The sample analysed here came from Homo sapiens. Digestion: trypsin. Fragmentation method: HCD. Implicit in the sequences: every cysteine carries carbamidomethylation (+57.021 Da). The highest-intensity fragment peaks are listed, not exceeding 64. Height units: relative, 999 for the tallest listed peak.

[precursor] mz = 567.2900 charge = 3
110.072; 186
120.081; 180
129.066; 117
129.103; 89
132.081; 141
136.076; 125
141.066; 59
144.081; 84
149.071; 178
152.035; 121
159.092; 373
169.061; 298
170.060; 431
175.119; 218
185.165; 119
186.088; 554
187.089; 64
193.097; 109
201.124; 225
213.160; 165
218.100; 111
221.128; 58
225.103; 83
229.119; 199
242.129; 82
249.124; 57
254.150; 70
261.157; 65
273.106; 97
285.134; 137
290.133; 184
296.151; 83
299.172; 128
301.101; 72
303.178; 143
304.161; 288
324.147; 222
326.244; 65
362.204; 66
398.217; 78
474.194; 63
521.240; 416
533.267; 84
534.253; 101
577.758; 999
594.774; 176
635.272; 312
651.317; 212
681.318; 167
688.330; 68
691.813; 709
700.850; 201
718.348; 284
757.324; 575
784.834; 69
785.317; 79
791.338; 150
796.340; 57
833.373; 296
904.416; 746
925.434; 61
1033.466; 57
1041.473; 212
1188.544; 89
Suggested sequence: GQLVLFHADGQTEQR isolated at M+1, 90%
Molecular formula: C73H115N23O24; Intensity explained: 38%; Organism: Homo sapiens; Observed mass: 1698.848 Da (M+1 peak)
What each peak is:
110.072; 186 <imm(H)>
120.081; 180 <imm(F)>
129.066; 117 <?>
129.103; 89 <?>
132.081; 141 <?>
136.076; 125 <?>
141.066; 59 <?>
144.081; 84 <?>
149.071; 178 <?>
152.035; 121 <?>
159.092; 373 <?>
169.061; 298 <b2-NH3>
170.060; 431 <?>
175.119; 218 <y1>
185.165; 119 <?>
186.088; 554 <b2>
187.089; 64 <b2 13C>
193.097; 109 <?>
201.124; 225 <?>
213.160; 165 <?>
218.100; 111 <?>
221.128; 58 <?>
225.103; 83 <?>
229.119; 199 <?>
242.129; 82 <?>
249.124; 57 <?>
254.150; 70 <?>
261.157; 65 <?>
273.106; 97 <?>
285.134; 137 <?>
290.133; 184 <?>
296.151; 83 <?>
299.172; 128 <b3>
301.101; 72 <?>
303.178; 143 <y2>
304.161; 288 <?>
324.147; 222 <?>
326.244; 65 <internal LVL>
362.204; 66 <?>
398.217; 78 <internal LFH>
474.194; 63 <?>
521.240; 416 <y9²⁺>
533.267; 84 <y4>
534.253; 101 <?>
577.758; 999 <?>
594.774; 176 <y10²⁺>
635.272; 312 <?>
651.317; 212 <y11²⁺>
681.318; 167 <?>
688.330; 68 <?>
691.813; 709 <?>
700.850; 201 <y12²⁺>
718.348; 284 <y6>
757.324; 575 <?>
784.834; 69 <?>
785.317; 79 <?>
791.338; 150 <?>
796.340; 57 <?>
833.373; 296 <y7>
904.416; 746 <y8>
925.434; 61 <?>
1033.466; 57 <?>
1041.473; 212 <y9>
1188.544; 89 <y10>